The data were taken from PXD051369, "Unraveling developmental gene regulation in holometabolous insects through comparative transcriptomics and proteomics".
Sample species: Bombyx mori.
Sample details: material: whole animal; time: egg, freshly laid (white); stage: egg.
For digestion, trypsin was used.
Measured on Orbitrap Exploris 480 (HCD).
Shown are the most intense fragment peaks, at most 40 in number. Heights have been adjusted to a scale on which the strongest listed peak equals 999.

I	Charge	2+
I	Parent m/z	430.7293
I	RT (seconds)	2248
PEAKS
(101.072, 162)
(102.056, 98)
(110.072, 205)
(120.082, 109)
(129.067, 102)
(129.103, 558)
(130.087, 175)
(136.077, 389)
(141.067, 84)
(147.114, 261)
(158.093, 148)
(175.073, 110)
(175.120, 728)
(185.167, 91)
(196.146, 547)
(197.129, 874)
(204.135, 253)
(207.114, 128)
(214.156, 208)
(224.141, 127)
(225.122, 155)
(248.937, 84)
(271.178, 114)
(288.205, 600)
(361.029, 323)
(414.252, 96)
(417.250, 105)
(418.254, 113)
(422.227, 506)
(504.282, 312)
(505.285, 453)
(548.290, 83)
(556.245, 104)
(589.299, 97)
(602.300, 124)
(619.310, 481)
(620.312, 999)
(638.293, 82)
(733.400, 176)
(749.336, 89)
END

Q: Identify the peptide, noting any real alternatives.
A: QLDSEIR
Reliability: firm, 99%

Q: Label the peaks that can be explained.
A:
y1	175.120
y2	288.205
y3	417.250
y4	504.282
y5	619.310
y1-NH3	158.093
y2-NH3	271.178
b2-H2O	224.141
b2-NH3	225.122
a1	101.072
a2	214.156
Imm-E	102.056

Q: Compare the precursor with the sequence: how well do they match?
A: The expected m/z is 430.7272, making the error +4.8 ppm.

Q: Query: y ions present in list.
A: y1, y2, y3, y4 and y5.